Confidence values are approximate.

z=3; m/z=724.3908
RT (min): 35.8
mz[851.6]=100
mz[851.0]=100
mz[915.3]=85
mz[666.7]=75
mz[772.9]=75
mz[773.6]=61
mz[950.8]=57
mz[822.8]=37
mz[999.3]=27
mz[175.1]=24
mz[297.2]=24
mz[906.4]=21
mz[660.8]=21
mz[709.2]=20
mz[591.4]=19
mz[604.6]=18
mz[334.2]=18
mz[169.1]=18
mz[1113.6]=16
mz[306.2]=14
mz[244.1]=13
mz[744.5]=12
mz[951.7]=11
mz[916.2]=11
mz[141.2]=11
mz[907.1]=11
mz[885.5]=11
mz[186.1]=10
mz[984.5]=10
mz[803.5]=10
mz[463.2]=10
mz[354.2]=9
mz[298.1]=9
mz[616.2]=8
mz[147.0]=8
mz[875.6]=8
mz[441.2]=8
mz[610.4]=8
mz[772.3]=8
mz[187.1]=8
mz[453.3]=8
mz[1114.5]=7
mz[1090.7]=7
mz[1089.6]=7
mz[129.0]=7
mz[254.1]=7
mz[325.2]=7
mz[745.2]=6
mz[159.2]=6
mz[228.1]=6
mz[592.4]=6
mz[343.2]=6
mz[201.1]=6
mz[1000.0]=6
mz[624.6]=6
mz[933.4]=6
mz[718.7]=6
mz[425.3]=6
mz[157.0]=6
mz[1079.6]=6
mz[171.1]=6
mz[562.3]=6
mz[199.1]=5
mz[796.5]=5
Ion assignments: 591.4 [y5], 803.5 [y7], 616.2 [y11²⁺], 709.2 [y13²⁺], 744.5 [y14²⁺], 772.9 [y15²⁺], 822.8 [y16²⁺], 851.0 [y17²⁺], 915.3 [y18²⁺], 950.8 [y19²⁺], 666.7 [y20³⁺], 343.2 [b4], 254.1 [b3-H2O], 325.2 [b4-H2O], 453.3 [b5-H2O], 147.0 [a2], 244.1 [a3], 175.1 [y1 or b2], 999.3 [y20²⁺ or b21²⁺], 718.7 [prec-H2O³⁺], 592.4 [y5 M+1]
Possible identities:
1. SSPAQGVGASVSALRPDLGFVR 0.99
Formula: C94H155N29O30
Calculated mass: 2170.1495 Da
Precursor error: +0.5 ppm
Matched intensity: 52%
Cleavages seen: 11 of 21
From protein: Plasmolipin (Pllp, Q9DCU2)
Location: 13-34
Protein's organism: Mus musculus
Cleavage: one end was not made by the enzyme
Order not fixed by the main ion series: S10-V11, S12-R15, P16-D17, L18-R22

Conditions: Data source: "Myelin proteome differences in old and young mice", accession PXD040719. Source species: Mus musculus. Sample conditions: strain: C57BL/6J; material: sciatic nerve myelin fraction (pooled nerves); extract: myelin isolated by sucrose gradient ultracentrifugation. Digestion enzyme: trypsin. MS/MS on Orbitrap Fusion Lumos, fragmentation by HCD. Fragments were measured at unit resolution, so match them within 0.5 m/z.